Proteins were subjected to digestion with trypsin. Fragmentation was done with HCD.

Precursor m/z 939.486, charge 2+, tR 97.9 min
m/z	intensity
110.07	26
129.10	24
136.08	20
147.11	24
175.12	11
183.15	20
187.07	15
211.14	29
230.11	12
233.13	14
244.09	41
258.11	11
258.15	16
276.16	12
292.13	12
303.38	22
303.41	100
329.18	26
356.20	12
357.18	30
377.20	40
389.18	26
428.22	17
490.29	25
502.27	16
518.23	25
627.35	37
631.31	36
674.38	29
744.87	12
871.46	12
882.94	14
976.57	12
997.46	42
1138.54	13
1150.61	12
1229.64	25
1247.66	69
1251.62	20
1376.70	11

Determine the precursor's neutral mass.
The expression (m/z − 1.00728) × 2 evaluates to 1876.957 Da.

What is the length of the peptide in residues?
It contains 15 residues.

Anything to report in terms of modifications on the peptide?
None.

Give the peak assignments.
mz,ion
147.11,y1 +K
276.16,y2 +E
377.20,y3 +T
490.29,y4 +L
627.35,y5 +H
1150.61,y9
1247.66,y10 +P
1376.70,y11 +E
882.94,y14++ +PYQ
211.14,b2 +LP
502.27,b4 +YQ
631.31,b5 +E
1138.54,b9
1251.62,b10 +I
129.10,y1-H2O
258.15,y2-H2O
1229.64,y10-H2O
356.20,b3-H2O
183.15,a2
230.11,int. QE-CO
258.11,int. QE
292.13,int. YQ
389.18,int. PYQ
518.23,int. PYQE
110.07,imm. H
136.08,imm. Y

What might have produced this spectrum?
LPYQEPHSWIHLTEK
Confidence: 99%